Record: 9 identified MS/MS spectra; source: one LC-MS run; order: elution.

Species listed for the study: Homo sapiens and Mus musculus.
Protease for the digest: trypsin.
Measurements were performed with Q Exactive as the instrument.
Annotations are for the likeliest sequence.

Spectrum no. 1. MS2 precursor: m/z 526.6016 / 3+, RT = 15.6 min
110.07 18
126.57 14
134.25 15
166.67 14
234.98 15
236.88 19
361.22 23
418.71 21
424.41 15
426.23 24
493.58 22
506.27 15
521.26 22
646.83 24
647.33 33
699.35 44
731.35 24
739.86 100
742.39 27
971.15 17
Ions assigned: immonium H at 110.07 | y3 at 361.22 | y8^2 at 418.71 | y14^3 at 493.58 | y12^2 at 646.83 | y12^2 M+1 at 647.33 | y7 at 699.35 | y14-NH3^2 at 731.35 | y14^2 at 739.86 | b7 at 742.39
Interpretation: VGEARTQHGGSHVSR, fairly high
Chemical formula: C63H104N26O22; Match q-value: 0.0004; Species: Homo sapiens; Residues the ladder does not order: G2-E3, A4-Q7, G9-H12, V13-R15

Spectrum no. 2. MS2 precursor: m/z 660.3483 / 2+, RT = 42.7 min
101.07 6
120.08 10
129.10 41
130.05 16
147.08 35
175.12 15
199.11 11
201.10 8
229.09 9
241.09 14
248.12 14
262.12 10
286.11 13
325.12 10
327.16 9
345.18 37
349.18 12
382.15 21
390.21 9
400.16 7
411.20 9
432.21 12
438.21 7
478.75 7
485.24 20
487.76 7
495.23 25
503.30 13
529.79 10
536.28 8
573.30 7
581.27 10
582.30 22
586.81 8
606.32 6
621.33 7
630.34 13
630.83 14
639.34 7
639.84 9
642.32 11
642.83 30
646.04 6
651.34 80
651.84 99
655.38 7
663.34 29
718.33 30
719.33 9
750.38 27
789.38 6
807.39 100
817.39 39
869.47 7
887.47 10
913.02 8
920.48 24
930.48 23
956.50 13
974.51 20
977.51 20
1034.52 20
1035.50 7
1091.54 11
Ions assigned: immonium F at 120.08 | y1 at 175.12 | b2 at 262.12 | b3 at 390.21 | internal-VHSS at 411.20 | b4 at 503.30 | y9^2 at 529.79 | b10^2 at 573.30 | y5 at 581.27 | y10^2 at 586.81 | p-H2O^2 at 651.34 | p-NH3^2 at 651.84 | y6 at 718.33 | y7 at 817.39 | y8 at 930.48
Interpretation: FNKIVHSSMTR, high
Chemical formula: C57H94N18O16S; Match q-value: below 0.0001; Residues the ladder does not order: S7-T10
Probable second peptide in the scan: KREQMLTSPTQ, charge 2, m/z 659.84; its peaks: y1 at 147.08 | y2 at 248.12 | y3 at 345.18 | y4 at 432.21 | b7 at 887.47 | b8 at 974.51

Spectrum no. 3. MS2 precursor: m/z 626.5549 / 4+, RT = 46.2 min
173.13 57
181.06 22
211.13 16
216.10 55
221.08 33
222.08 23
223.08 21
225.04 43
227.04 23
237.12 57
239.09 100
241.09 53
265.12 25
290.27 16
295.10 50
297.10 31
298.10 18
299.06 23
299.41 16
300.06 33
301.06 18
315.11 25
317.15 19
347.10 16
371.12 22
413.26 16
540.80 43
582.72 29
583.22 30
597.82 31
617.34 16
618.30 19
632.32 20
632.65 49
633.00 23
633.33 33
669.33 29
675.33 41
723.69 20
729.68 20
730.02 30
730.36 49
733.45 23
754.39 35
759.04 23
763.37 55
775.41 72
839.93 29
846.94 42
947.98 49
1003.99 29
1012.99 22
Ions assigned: b2 at 216.10 | b3 at 317.15 | y10^2 at 540.80 | y11^2 at 597.82 | y18^3 at 632.32 | y12^2 at 633.33 | y19^3 at 675.33 | y20^3 at 729.68 | y14^2 at 754.39 | y21^3 at 763.37 | y16^2 at 846.94 | y18^2 at 947.98 | y19-NH3^2 at 1003.99
Interpretation: SQTYESDGKNQANPSRQPGSVPR, fairly high
Chemical formula: C102H163N35O39; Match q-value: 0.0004; Species: Homo sapiens; Residues the ladder does not order: S1-Q2, S6-D7, G8-K9, N10-Q11, P14-R23

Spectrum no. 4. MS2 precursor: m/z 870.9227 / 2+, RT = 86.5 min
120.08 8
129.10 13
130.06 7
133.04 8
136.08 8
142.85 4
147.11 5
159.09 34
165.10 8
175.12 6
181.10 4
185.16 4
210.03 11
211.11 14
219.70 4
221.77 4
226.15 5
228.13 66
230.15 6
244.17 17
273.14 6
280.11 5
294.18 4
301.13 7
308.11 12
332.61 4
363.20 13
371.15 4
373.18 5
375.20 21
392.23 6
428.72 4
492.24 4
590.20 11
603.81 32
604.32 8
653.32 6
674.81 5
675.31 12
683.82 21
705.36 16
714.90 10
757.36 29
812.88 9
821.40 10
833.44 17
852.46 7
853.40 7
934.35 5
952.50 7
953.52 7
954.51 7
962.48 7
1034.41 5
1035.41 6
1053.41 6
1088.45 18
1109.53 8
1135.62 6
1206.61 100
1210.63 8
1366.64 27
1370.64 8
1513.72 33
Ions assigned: immonium F at 120.08 | immonium C(cam) at 133.04 | y1 at 175.12 | b2-NH3 at 211.11 | b2 at 228.13 | internal-FC[Carbamidomethyl]-CO at 280.11 | internal-FC[Carbamidomethyl] at 308.11 | y3 at 363.20 | b3 at 375.20 | y4 at 492.24 | y10^2 at 603.81 | y11-H2O^2 at 674.81 | y11-NH3^2 at 675.31 | y11^2 at 683.82 | y6 at 705.36 | y12^2 at 757.36 | y13-NH3^2 at 812.88 | y13^2 at 821.40 | y7 at 833.44 | y8 at 962.48 | y10 at 1206.61 | y11 at 1366.64 | y12 at 1513.72
Interpretation: VQFC[Carbamidomethyl]PFEKNVESTR, high
Chemical formula: C76H117N21O24S; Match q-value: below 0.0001; Residues the ladder does not order: P5-F6, N9-V10, S12-T13

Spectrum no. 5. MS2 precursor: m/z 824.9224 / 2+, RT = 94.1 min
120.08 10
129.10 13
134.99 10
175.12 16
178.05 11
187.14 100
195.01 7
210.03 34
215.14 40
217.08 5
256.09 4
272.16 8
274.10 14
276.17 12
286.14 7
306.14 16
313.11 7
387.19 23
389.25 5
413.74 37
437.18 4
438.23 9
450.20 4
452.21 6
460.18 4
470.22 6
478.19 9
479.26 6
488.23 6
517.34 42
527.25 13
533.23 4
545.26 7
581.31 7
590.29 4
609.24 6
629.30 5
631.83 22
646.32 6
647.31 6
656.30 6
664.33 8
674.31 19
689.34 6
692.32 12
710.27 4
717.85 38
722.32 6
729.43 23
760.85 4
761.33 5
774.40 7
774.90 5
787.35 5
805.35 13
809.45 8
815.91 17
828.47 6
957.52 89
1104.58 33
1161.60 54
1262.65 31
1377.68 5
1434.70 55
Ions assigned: immonium F at 120.08 | y1 at 175.12 | a2 at 187.14 | b2 at 215.14 | internal-DT at 217.08 | internal-GDT-H2O at 256.09 | b3 at 272.16 | internal-GDT at 274.10 | y2 at 276.17 | internal-LGD at 286.14 | internal-TGF at 306.14 | b4 at 387.19 | y3 at 389.25 | y7^2 at 413.74 | internal-TGFM at 437.18 | internal-PPDK at 438.23 | b5-H2O at 470.22 | y8^2 at 479.26 | b5 at 488.23 | y4 at 517.34 | b6-H2O at 527.25 | b6 at 545.26 | y10^2 at 581.31 | y11^2 at 631.83 | a7 at 664.33 | b7-H2O at 674.31 | y12^2 at 689.34 | b7 at 692.32 | y13^2 at 717.85 | y6 at 729.43 | b8-H2O at 805.35 | y7-NH3 at 809.45 | p-H2O^2 at 815.91 | y8 at 957.52 | y9 at 1104.58 | y10 at 1161.60 | y11 at 1262.65 | y12 at 1377.68 | y13 at 1434.70
Interpretation: TLGDTGFMPPDKITR, high
Chemical formula: C72H117N19O23S; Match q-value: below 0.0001; Residues the ladder does not order: T1-L2, P10-D11

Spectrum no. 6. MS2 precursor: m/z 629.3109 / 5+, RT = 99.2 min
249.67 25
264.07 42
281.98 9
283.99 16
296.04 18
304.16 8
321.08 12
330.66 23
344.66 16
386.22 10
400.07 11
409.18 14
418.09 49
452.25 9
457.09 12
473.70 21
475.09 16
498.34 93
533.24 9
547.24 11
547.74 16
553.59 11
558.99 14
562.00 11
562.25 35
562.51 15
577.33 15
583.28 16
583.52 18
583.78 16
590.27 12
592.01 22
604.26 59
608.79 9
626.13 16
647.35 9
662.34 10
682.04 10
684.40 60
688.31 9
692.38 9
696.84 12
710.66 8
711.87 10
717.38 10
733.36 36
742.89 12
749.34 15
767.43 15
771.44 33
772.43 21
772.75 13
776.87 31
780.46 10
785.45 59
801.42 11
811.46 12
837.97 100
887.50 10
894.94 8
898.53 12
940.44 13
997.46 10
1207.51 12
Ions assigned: y4^2 at 249.67 | b6^2 at 344.66 | b7^2 at 409.18 | internal-PPKE at 452.25 | b8^2 at 473.70 | y4 at 498.34 | b5-H2O at 533.24 | b9^2 at 547.24 | b14^3 at 553.59 | b10^2 at 604.26 | y6 at 684.40 | b6 at 688.31 | b18^3 at 710.66 | y13^2 at 742.89 | y7 at 785.45 | y8 at 898.53 | b10 at 1207.51
Interpretation: SGRSYHEEFNPPKEPMKDDITGEPLIR, fairly high
Chemical formula: C137H212N38O45S; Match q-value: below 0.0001; Residues the ladder does not order: S1-H6, P11-E14, P15-D18, G22-E23, P24-R27

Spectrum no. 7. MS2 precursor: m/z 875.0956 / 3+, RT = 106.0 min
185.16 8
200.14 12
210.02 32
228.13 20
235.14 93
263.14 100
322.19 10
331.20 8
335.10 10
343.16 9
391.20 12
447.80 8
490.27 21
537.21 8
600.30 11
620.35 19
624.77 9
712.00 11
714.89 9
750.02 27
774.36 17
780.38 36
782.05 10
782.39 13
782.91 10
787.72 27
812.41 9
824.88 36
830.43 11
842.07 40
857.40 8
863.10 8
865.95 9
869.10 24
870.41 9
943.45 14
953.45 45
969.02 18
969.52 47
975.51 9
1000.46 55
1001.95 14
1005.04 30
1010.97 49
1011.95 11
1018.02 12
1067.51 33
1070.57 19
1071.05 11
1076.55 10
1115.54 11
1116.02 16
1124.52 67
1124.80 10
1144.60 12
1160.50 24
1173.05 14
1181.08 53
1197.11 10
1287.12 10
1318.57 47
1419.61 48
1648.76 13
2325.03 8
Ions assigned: internal-IN-CO at 200.14 | internal-IN at 228.13 | a2 at 235.14 | b2 at 263.14 | y2 at 322.19 | internal-TKT at 331.20 | internal-NLD at 343.16 | internal-YIN at 391.20 | b4 at 490.27 | y5 at 620.35 | y19^3 at 750.02 | y13^2 at 774.36 | y6 at 780.38 | y20^3 at 787.72 | b14^2 at 812.41 | y14^2 at 824.88 | y21^3 at 842.07 | p-H2O^3 at 869.10 | y7 at 943.45 | y16^2 at 953.45 | b8 at 975.51 | y8 at 1000.46 | y17-H2O^2 at 1001.95 | y17^2 at 1010.97 | y18^2 at 1067.51 | b9 at 1076.55 | y19-H2O^2 at 1115.54 | y19-NH3^2 at 1116.02 | y19^2 at 1124.52 | y9 at 1160.50 | y20^2 at 1181.08 | y11 at 1318.57 | y12 at 1419.61 | y14 at 1648.76
Interpretation: VYINLDKETKTGTC[Carbamidomethyl]GYC[Carbamidomethyl]GLQFR, high
Chemical formula: C114H179N31O36S2; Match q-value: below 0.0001; Species: Homo sapiens; Residues the ladder does not order: K7-E8, G12-T13, G18-Q20, F21-R22

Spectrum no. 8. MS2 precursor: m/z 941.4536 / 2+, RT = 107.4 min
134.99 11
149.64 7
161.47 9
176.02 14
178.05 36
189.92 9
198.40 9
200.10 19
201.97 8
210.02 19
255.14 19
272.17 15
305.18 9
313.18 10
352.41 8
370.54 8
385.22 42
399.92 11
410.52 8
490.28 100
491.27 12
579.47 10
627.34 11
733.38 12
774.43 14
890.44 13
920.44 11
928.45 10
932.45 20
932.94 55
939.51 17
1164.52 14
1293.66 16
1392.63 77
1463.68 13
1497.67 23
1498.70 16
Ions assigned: y2-NH3 at 255.14 | y2 at 272.17 | b3 at 385.22 | y4 at 490.28 | p-H2O^2 at 932.45 | p-NH3^2 at 932.94 | b9 at 1164.52 | b11 at 1392.63 | b12 at 1463.68 | y12 at 1497.67
Interpretation: RLDEYTQEEIDAFPR, fairly high
Chemical formula: C82H124N22O29; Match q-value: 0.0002; Species: Homo sapiens; Residues the ladder does not order: R1-D3, E4-E9, I10-D11, P14-R15

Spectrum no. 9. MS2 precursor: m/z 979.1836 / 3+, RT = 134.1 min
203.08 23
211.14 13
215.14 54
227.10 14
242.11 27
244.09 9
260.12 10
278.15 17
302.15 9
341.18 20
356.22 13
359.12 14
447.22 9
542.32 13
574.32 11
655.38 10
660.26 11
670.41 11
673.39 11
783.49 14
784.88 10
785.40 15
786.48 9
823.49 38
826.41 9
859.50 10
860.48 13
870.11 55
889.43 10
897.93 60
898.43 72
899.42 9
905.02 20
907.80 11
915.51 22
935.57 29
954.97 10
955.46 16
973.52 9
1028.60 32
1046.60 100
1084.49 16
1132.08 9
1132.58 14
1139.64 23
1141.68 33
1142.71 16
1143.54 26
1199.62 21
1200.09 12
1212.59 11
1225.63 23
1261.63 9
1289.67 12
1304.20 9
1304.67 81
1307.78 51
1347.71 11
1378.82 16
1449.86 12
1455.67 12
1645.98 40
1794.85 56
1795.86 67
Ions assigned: b3-H2O at 242.11 | b3 at 260.12 | y2 at 278.15 | b4-H2O at 341.18 | internal-LEL at 356.22 | b6 at 574.32 | b7-H2O at 655.38 | b7 at 673.39 | y13^2 at 784.88 | b8 at 786.48 | y7 at 826.41 | y15-NH3^2 at 889.43 | y15^2 at 897.93 | y15^2 M+1 at 898.43 | b9 at 915.51 | y8 at 955.46 | b10 at 1028.60 | y9 at 1084.49 | y19^2 at 1132.08 | y19^2 M+1 at 1132.58 | b11 at 1141.68 | y10 at 1212.59 | y12 at 1455.67 | y15 at 1794.85 | y15 M+1 at 1795.86
Interpretation: ASTVKSVLELIPELNEKEEAYNSLMK, high
Chemical formula: C129H215N31O44S; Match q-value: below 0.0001; Species: Homo sapiens; Residues the ladder does not order: A1-T3, V4-S6, P12-E13, N15-E16, A20-L24, M25-K26
Probable second peptide in the scan: MAVDQDWPSVYPVAAPFKPSAVPLPVR, charge 3, m/z 979.85; its peaks: b2 at 203.08 | b3 at 302.15 | b6 at 660.26 | y9 at 935.57 | y12 at 1307.78 | y13 at 1378.82 | y14 at 1449.86 | y16 at 1645.98